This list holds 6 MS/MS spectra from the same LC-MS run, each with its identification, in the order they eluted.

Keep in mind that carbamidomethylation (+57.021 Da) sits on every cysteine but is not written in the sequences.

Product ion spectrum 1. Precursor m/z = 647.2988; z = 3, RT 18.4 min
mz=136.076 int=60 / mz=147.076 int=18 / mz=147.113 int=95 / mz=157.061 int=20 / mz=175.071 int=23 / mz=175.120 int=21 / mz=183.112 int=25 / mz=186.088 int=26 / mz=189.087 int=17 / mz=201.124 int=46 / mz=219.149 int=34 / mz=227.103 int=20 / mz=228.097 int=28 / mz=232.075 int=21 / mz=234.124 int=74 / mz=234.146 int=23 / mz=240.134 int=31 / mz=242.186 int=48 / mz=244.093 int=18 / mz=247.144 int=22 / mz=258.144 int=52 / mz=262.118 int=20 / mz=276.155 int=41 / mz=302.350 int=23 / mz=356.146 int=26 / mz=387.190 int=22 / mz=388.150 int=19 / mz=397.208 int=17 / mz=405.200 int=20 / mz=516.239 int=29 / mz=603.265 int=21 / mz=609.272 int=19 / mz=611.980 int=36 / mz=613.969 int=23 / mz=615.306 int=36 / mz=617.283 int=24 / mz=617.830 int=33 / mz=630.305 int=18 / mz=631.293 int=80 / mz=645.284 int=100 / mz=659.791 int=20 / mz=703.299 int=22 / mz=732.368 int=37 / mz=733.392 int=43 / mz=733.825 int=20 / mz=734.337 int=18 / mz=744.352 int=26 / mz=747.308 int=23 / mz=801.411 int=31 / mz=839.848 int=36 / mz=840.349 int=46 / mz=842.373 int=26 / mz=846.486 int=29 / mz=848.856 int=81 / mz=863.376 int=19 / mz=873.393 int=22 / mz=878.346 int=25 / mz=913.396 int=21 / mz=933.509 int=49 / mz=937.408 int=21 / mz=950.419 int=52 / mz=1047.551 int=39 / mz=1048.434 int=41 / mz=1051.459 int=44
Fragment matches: immonium Y at 136.08, y1 at 147.11, int. TS at 189.09, int. PE at 227.10, b2 at 242.19, y2-18 at 258.14, y2 at 276.16, int. PEE at 356.15, y3-18 at 387.19, y3 at 405.20, y4-18 at 516.24, y5 at 631.29, b11-18(2+) at 645.28, b6-18 at 732.37, y14-18(2+) at 839.85, y14-17(2+) at 840.35, y14(2+) at 848.86, y7 at 863.38, y8 at 950.42, y9 at 1051.46
Match: LKYESEHTSMTPEEEK as its M+2 isotope
How sure: firm, 99%
Could also be: none close
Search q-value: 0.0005

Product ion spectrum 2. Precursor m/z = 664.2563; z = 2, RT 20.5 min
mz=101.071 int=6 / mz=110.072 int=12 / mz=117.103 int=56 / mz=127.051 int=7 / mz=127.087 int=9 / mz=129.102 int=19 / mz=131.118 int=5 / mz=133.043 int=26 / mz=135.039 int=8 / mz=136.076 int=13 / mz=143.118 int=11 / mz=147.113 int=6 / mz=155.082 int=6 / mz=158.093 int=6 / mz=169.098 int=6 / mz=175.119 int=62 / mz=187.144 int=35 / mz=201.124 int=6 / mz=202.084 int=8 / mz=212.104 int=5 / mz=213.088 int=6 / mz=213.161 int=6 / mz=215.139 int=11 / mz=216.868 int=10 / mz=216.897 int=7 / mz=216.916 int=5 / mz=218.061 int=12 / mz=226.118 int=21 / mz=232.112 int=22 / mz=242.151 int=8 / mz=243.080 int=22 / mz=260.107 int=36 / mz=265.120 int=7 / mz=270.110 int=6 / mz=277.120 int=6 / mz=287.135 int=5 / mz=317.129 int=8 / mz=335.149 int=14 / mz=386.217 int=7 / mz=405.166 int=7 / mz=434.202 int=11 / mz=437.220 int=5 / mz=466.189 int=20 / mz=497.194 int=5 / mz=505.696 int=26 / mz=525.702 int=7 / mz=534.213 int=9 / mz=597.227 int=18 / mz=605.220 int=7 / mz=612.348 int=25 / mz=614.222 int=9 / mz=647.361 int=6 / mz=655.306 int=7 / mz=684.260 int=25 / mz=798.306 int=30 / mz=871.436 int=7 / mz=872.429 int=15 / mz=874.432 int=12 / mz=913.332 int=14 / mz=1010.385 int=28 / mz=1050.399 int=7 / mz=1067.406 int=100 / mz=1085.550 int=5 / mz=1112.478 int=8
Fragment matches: int. GP-28 at 127.09, immonium C(cam) at 133.04, int. GP at 155.08, y1-17 at 158.09, y1 at 175.12, int. NS at 202.08, int. PD at 213.09, int. CG at 218.06, a2 at 232.11, b2 at 260.11, int. GPD at 270.11, b3 at 317.13, y2 at 335.15, y3 at 466.19, y8(2+) at 505.70, y4 at 597.23, y10-18(2+) at 605.22, y10(2+) at 614.22, y5 at 684.26, y6 at 798.31, y7 at 913.33, y8 at 1010.39, y9 at 1067.41
Match: VCGPDNSMMCR as its M+1 isotope
How sure: firm, 99%
Could also be: none close
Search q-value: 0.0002

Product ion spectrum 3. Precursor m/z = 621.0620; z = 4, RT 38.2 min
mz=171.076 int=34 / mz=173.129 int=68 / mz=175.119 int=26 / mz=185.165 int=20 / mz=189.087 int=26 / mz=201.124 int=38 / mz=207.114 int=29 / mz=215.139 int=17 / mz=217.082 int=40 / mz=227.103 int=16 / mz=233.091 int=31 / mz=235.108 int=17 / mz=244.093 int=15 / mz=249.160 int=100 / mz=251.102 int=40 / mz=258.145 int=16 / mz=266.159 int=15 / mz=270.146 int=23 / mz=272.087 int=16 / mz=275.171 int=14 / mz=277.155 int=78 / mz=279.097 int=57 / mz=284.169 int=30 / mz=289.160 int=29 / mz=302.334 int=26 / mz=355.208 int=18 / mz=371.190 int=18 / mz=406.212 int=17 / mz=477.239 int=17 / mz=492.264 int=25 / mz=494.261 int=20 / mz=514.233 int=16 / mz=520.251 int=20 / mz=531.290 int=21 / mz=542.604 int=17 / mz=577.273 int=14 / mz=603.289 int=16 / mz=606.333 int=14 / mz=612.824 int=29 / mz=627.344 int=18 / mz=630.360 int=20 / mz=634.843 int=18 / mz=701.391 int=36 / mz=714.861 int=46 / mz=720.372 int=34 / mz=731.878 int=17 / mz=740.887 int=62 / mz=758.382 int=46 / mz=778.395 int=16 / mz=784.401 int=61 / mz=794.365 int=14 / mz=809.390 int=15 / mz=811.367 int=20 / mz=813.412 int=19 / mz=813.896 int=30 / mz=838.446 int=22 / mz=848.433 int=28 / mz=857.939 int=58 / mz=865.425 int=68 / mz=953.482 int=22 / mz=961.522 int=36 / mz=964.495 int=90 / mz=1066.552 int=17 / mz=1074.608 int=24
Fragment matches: a2 at 251.10, y2-18 at 266.16, b2 at 279.10, y2 at 284.17, y3 at 355.21, y4 at 492.26, y13(3+) at 494.26, int. PDGHL at 520.25, y5-18 at 603.29, y10(2+) at 606.33, y11(2+) at 634.84, y6 at 720.37, y13-18(2+) at 731.88, y13(2+) at 740.89, y14(2+) at 784.40, y7 at 848.43, y15(2+) at 857.94, y8 at 961.52, y9 at 1074.61
Match: YDSSLTVFSPDGHLIQVEHAHK as its M+1 isotope
How sure: firm, 99%
Could also be: none close
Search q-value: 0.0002

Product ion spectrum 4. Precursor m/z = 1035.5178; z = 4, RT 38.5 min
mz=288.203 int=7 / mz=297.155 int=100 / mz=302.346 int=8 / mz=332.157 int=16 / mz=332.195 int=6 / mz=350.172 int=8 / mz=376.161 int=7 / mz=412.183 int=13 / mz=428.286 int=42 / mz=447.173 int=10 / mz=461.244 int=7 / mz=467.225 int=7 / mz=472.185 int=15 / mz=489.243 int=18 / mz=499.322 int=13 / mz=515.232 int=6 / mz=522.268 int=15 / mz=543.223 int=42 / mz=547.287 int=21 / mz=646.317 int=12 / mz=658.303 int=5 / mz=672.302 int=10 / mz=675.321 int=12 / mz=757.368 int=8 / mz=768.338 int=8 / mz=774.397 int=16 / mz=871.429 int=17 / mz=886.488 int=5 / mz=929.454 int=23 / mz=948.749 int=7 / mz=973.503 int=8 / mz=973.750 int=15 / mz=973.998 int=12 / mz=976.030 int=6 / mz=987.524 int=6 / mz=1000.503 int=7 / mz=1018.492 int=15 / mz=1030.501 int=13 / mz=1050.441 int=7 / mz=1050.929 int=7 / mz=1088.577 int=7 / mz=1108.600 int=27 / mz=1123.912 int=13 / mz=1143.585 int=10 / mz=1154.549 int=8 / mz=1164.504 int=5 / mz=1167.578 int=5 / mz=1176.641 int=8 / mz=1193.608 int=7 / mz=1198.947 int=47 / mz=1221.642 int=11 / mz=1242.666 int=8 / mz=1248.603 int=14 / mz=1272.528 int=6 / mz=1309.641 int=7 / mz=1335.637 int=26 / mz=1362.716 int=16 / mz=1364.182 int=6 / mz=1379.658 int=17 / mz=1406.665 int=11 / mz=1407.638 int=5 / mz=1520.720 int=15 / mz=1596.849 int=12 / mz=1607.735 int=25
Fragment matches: int. PQA at 297.16, y3 at 332.20, int. ANPE at 412.18, y4 at 461.24, b4 at 472.19, a5 at 515.23, int. PQAPGA at 522.27, b5 at 543.22, int. PSFDAK at 646.32, b8 at 768.34, y8 at 929.45, y37(4+) at 973.50, y37(4+)+i at 973.75, y37(4+)+2i at 974.00, y17(2+) at 976.03, y9 at 1030.50, y20(2+) at 1108.60, y31(3+) at 1123.91, y10 at 1143.59, y34(3+) at 1198.95, y22(2+) at 1221.64, y11 at 1242.67, y25(2+) at 1362.72, y14 at 1596.85
Match: DMPQAPGAPSFDAKPANPEPPAPKEPEKVLTPEEIEANK as its M+2 isotope
How sure: good, 85%
Could also be: none close
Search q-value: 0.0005

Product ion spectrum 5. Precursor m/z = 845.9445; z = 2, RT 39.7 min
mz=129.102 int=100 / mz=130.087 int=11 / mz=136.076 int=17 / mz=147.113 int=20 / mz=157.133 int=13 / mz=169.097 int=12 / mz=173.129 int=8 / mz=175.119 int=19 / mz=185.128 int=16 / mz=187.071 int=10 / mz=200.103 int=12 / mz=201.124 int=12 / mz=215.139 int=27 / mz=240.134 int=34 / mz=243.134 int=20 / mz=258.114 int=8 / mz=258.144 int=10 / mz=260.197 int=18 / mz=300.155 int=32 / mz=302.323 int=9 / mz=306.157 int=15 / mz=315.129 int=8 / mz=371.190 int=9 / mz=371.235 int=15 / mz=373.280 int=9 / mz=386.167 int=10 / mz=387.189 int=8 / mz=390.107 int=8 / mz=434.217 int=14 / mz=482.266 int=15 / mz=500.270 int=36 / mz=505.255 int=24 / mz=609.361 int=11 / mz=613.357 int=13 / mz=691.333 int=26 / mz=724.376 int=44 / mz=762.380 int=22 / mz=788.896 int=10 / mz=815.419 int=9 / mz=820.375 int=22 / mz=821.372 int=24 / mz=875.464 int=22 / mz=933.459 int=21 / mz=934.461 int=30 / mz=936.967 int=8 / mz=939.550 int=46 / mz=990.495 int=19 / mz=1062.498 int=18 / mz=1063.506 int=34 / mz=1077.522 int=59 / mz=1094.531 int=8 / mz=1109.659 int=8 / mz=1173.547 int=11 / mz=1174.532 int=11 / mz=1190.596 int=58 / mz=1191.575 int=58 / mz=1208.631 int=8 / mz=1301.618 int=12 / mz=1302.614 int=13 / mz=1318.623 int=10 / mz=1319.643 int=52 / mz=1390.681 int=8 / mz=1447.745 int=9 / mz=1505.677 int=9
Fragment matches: y1-18 at 129.10, y1-17 at 130.09, y1 at 147.11, a2 at 215.14, b2 at 243.13, y2 at 260.20, y3 at 373.28, int. EKE at 387.19, int. CND at 390.11, b4 at 500.27, b5 at 613.36, y12(2+) at 724.38, y6 at 762.38, y13(2+) at 788.90, b7 at 815.42, y7 at 875.46, y8 at 990.50, y9 at 1077.52, y11-17 at 1302.61, y11 at 1319.64, y12 at 1447.75
Match: IEKELSDICNDILK as its M+1 isotope
How sure: firm, 99%
Could also be: none close
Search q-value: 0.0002

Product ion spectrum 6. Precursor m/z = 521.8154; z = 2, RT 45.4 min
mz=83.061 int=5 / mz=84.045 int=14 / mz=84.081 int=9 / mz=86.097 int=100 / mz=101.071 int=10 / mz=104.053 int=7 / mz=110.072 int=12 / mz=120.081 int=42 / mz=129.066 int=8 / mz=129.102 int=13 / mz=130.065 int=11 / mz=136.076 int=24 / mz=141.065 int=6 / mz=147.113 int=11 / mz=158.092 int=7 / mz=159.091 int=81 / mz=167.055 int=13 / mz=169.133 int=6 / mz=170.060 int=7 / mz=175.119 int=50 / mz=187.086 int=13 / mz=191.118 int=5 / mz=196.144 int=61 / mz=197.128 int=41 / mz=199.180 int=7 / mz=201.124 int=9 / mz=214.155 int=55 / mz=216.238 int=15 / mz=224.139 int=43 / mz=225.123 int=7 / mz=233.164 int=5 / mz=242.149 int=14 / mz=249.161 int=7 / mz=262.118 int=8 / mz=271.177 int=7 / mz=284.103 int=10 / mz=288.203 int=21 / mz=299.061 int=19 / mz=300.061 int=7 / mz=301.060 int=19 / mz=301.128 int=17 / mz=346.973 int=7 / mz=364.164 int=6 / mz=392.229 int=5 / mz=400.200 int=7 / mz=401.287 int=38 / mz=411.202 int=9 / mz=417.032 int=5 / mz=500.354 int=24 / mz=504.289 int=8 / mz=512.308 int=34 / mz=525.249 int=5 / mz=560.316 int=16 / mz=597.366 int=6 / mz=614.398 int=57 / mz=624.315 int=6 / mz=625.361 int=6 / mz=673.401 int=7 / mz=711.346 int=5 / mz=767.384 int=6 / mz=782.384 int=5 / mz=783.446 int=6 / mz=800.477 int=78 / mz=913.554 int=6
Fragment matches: immonium Q-17 at 84.05, immonium L/I at 86.10, a1 at 101.07, y1-17 at 158.09, immonium W at 159.09, y1 at 175.12, a2 at 214.16, b2-18 at 224.14, b2-17 at 225.12, b2 at 242.15, y2-17 at 271.18, y2 at 288.20, int. WN at 301.13, y6-17(2+) at 392.23, int. WNV at 400.20, y3 at 401.29, b3-17 at 411.20, y4 at 500.35, parent-18(2+) at 512.31, b4-17 at 525.25, y5-17 at 597.37, y5 at 614.40, b5-17 at 624.32, y6-17 at 783.45, y6 at 800.48, y7 at 913.55
Match: QLWNVILR as its M+1 isotope
How sure: firm, 99%
Could also be: none close
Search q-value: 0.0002

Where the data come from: The biological material was derived from Giardia duodenalis assemblage B. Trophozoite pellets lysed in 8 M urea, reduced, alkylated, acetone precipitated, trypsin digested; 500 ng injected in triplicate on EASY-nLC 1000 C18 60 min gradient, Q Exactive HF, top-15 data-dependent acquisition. Proteins were digested with trypsin. For these measurements the instrument was Q Exactive HF and fragmentation was done by HCD.